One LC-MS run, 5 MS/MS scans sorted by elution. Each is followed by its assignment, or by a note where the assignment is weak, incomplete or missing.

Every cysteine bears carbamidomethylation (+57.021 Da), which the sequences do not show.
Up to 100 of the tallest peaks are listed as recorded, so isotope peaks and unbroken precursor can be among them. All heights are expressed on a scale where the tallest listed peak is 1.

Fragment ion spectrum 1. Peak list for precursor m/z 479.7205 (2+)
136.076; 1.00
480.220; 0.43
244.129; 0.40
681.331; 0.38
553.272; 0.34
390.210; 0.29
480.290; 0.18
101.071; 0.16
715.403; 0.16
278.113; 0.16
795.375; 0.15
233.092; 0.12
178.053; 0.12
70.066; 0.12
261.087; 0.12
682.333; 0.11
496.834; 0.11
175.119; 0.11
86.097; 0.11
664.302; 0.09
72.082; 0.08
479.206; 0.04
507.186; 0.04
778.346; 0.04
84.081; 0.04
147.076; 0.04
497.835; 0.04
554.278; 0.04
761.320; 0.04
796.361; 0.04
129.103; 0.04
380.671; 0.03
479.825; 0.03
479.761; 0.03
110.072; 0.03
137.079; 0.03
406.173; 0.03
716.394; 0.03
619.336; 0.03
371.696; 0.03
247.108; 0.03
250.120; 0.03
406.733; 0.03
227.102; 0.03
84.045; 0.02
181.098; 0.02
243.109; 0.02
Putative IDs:
* YNQYSQR (high)
Marked peaks:
m/z 175.12: y_1
m/z 390.21: y_3
m/z 553.27: y_4
m/z 681.33: y_5
m/z 795.38: y_6
m/z 278.11: b_2
m/z 406.17: b_3
m/z 664.30: y_5-NH3
m/z 778.35: y_6-NH3
m/z 261.09: b_2-NH3
m/z 250.12: a_2
m/z 243.11: int NQ
m/z 84.05: Imm-Q-NH3
m/z 101.07: Imm-Q
m/z 136.08: Imm-Y
m/z 137.08: Imm-Y 13C
m/z 554.28: y_4 13C
m/z 682.33: y_5 13C

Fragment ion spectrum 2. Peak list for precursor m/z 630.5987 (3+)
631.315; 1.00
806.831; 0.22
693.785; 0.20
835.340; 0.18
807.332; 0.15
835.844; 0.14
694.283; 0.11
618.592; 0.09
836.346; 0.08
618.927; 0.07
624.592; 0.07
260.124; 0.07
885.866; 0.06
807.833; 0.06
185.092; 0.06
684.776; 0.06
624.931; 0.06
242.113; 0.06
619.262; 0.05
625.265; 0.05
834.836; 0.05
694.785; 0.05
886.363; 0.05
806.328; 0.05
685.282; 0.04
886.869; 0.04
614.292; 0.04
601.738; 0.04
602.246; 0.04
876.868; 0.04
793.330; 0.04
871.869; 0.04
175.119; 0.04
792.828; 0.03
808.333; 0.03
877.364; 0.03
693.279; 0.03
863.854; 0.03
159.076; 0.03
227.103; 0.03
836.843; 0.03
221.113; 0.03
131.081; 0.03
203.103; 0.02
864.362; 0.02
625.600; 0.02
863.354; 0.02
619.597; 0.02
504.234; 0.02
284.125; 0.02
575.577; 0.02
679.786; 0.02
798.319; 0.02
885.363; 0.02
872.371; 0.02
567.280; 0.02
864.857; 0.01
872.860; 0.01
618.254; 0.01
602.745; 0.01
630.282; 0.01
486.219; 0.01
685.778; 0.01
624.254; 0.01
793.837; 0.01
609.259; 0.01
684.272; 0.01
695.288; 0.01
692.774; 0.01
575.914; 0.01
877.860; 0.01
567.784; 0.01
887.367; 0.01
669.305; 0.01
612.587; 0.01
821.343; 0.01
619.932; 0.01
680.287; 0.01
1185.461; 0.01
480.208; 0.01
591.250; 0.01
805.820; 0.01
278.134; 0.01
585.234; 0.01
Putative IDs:
* CDNCRRPGGEPSPEGTT (fairly high)
Marked peaks:
m/z 221.11: y_2
m/z 278.13: y_3
m/z 504.23: y_5
m/z 601.74: b_10 2+
m/z 693.79: b_12 2+
m/z 806.83: b_14 2+
m/z 835.34: b_15 2+
m/z 885.87: b_16 2+
m/z 203.10: y_2-H2O
m/z 260.12: y_3-H2O
m/z 486.22: y_5-H2O
m/z 1185.46: b_10-NH3
m/z 684.78: b_12-H2O 2+
m/z 798.32: b_14-NH3 2+
m/z 876.87: b_16-H2O 2+
m/z 624.59: precursor-H2O 3+
m/z 131.08: int GT-CO
m/z 159.08: int GT
m/z 185.09: int PS
m/z 227.10: int EP
m/z 284.13: int GEP
m/z 624.93: precursor-H2O 3+ 13C
m/z 625.27: precursor-H2O 3+ 13C2
m/z 625.60: precursor-H2O 3+ 13C3
m/z 685.28: b_12-H2O 2+ 13C
m/z 685.78: b_12-H2O 2+ 13C2
m/z 694.28: b_12 2+ 13C
m/z 694.79: b_12 2+ 13C2
m/z 695.29: b_12 2+ 13C3
m/z 807.33: b_14 2+ 13C
m/z 807.83: b_14 2+ 13C2
m/z 808.33: b_14 2+ 13C3
m/z 835.84: b_15 2+ 13C
m/z 836.35: b_15 2+ 13C2
m/z 836.84: b_15 2+ 13C3
m/z 877.36: b_16-H2O 2+ 13C
m/z 877.86: b_16-H2O 2+ 13C2
m/z 886.36: b_16 2+ 13C
m/z 886.87: b_16 2+ 13C2
m/z 887.37: b_16 2+ 13C3

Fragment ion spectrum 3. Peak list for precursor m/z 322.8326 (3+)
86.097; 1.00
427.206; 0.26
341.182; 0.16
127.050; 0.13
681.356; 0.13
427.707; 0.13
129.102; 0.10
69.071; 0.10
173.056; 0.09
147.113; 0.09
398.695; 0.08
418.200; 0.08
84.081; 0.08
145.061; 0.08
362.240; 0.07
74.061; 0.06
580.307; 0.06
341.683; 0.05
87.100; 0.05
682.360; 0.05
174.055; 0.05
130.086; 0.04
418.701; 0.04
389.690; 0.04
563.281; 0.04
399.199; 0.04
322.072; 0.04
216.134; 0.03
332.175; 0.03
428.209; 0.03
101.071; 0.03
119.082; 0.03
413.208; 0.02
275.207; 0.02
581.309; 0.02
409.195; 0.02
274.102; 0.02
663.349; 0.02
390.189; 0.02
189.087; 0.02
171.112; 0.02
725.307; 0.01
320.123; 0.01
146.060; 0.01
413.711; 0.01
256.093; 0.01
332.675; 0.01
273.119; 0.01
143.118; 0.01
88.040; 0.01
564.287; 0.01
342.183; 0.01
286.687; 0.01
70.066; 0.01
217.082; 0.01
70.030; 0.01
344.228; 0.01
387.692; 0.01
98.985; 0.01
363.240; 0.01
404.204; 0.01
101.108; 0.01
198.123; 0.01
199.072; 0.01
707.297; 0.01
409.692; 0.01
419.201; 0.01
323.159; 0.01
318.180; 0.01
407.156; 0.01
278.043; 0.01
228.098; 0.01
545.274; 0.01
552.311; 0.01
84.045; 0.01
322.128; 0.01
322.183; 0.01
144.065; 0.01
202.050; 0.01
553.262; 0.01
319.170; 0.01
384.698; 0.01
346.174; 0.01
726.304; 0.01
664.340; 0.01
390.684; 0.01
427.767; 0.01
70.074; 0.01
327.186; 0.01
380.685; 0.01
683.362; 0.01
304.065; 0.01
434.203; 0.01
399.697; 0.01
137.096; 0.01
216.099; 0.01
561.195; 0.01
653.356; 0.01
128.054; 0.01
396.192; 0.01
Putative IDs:
* IGDTW(diox)SKK (fairly high)
Marked peaks:
m/z 147.11: y_1
m/z 74.06: y_1 2+
m/z 275.21: y_2
m/z 362.24: y_3
m/z 580.31: y_4
m/z 681.36: y_5
m/z 341.18: y_5 2+
m/z 398.70: y_6 2+
m/z 427.21: y_7 2+
m/z 171.11: b_2
m/z 129.10: y_1-H2O
m/z 130.09: y_1-NH3
m/z 344.23: y_3-H2O
m/z 563.28: y_4-NH3
m/z 663.35: y_5-H2O
m/z 332.18: y_5-H2O 2+
m/z 389.69: y_6-H2O 2+
m/z 418.20: y_7-H2O 2+
m/z 143.12: a_2
m/z 145.06: int GD-CO
m/z 173.06: int GD
m/z 189.09: int DT-CO
m/z 198.12: int SK-H2O
m/z 199.07: int DT-H2O
m/z 216.13: int SK
m/z 217.08: int DT
m/z 256.09: int GDT-H2O
m/z 274.10: int GDT
m/z 320.12: int TW(diox)
m/z 407.16: int TW(diox)S
m/z 434.20: int W(diox)SK
m/z 84.08: Imm-K-NH3
m/z 86.10: Imm-L/I
m/z 88.04: Imm-D
m/z 101.11: Imm-K
m/z 87.10: Imm-L/I 13C
m/z 332.68: y_5-H2O 2+ 13C
m/z 341.68: y_5 2+ 13C
m/z 342.18: y_5 2+ 13C2
m/z 363.24: y_3 13C
m/z 390.19: y_6-H2O 2+ 13C
m/z 399.20: y_6 2+ 13C
m/z 399.70: y_6 2+ 13C2
m/z 418.70: y_7-H2O 2+ 13C
m/z 419.20: y_7-H2O 2+ 13C2
m/z 427.71: y_7 2+ 13C
m/z 428.21: y_7 2+ 13C2
m/z 564.29: y_4-NH3 13C
m/z 581.31: y_4 13C
m/z 682.36: y_5 13C
m/z 683.36: y_5 13C2

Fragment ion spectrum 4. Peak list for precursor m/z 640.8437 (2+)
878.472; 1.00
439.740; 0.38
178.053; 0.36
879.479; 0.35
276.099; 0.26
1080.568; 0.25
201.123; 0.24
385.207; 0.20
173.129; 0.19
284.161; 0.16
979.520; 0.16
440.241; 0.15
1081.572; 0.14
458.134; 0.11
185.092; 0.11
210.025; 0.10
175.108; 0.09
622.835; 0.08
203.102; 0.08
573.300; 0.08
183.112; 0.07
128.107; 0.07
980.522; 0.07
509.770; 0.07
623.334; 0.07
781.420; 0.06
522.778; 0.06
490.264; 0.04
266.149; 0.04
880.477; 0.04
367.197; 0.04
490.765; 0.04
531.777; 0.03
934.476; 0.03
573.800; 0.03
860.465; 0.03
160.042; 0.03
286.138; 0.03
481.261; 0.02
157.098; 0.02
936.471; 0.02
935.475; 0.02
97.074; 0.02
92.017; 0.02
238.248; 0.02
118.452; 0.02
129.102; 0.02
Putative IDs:
* VTTTPKN(-nh3)GPGPTK (very low)
Marked peaks:
m/z 781.42: y_8
m/z 878.47: y_9
m/z 439.74: y_9 2+
m/z 979.52: y_10
m/z 490.26: y_10 2+
m/z 1080.57: y_11
m/z 201.12: b_2
m/z 936.47: b_10
m/z 129.10: y_1-H2O
m/z 860.47: y_9-H2O
m/z 481.26: y_10-H2O 2+
m/z 531.78: y_11-H2O 2+
m/z 183.11: b_2-H2O
m/z 284.16: b_3-H2O
m/z 385.21: b_4-H2O
m/z 173.13: a_2
m/z 175.11: int TT-CO
m/z 185.09: int TT-H2O
m/z 203.10: int TT
m/z 440.24: y_9 2+ 13C
m/z 490.77: y_10 2+ 13C
m/z 879.48: y_9 13C
m/z 880.48: y_9 13C2
m/z 980.52: y_10 13C
m/z 1081.57: y_11 13C

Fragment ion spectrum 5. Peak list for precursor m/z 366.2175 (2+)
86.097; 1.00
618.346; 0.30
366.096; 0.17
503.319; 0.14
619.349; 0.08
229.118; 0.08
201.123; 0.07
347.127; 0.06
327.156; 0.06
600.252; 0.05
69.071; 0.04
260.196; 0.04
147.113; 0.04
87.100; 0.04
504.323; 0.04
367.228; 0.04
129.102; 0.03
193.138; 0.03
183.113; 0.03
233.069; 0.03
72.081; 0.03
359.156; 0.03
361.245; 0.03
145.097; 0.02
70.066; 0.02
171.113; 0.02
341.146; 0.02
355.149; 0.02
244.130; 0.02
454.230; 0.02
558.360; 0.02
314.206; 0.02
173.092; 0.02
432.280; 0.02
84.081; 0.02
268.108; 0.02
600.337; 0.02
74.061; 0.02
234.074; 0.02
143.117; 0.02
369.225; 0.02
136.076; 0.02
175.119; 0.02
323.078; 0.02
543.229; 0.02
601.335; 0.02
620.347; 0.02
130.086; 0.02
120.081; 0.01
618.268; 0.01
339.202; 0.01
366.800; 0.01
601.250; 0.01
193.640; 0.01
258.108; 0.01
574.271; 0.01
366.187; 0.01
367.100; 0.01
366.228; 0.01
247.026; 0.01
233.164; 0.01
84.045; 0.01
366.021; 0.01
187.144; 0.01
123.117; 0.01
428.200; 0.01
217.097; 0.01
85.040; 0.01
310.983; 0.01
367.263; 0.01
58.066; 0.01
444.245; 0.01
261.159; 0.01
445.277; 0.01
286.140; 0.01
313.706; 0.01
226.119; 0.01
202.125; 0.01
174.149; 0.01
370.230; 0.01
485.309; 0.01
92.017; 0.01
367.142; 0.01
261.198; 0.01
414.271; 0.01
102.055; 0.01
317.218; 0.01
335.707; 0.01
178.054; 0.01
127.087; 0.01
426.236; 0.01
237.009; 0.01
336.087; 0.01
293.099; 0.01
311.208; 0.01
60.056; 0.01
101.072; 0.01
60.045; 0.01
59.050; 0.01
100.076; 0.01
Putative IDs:
* IDAATLK (high)
Marked peaks:
m/z 147.11: y_1
m/z 260.20: y_2
m/z 361.25: y_3
m/z 432.28: y_4
m/z 503.32: y_5
m/z 618.35: y_6
m/z 229.12: b_2
m/z 129.10: y_1-H2O
m/z 130.09: y_1-NH3
m/z 414.27: y_4-H2O
m/z 485.31: y_5-H2O
m/z 600.34: y_6-H2O
m/z 454.23: b_5-H2O
m/z 201.12: a_2
m/z 145.10: int AT-CO
m/z 173.09: int AT
m/z 226.12: int AAT-H2O
m/z 244.13: int AAT
m/z 258.11: int DAA
m/z 359.16: int DAAT
m/z 74.06: Imm-T
m/z 84.08: Imm-K-NH3
m/z 86.10: Imm-L/I
m/z 87.10: Imm-L/I 13C
m/z 202.13: a_2 13C
m/z 261.20: y_2 13C
m/z 504.32: y_5 13C
m/z 619.35: y_6 13C
m/z 620.35: y_6 13C2

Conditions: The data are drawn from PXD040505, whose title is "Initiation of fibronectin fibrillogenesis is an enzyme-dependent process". The sample comes from Homo sapiens. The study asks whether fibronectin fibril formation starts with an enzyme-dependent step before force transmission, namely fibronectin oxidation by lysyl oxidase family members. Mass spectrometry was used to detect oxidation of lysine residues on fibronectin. Proteins reduced with DTT, alkylated with iodoacetamide, trypsin digested in solution or in gel; C18 desalting; reverse-phase nanoLC on a Reprosil capillary; Q Exactive Plus or HF, positive mode, top 10 or top 18 HCD; MaxQuant or Andromeda search with lysine oxidation as a variable modification. enzyme=trypsin. The experiment used HCD for fragmentation.